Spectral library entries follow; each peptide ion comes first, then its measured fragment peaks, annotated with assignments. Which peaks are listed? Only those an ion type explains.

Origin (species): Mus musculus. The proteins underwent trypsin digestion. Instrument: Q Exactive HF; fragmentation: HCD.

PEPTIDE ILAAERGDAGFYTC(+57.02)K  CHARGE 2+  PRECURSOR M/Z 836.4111
120.081 21 Imm-F
129.102 100 y1-H2O
136.075 33 Imm-Y
147.113 36 y1
199.180 21 a2
307.143 56 y2
408.192 52 y3
723.327 26 y13(2+)
826.441 32 b8
827.407 29 prec-H2O(2+)
827.909 34 prec-H2O(2+)+i
846.379 29 y7
954.488 18 b10
1101.563 49 b11
1264.628 37 b12
1337.685 29 a13
1365.664 34 b13
Confidence: 99%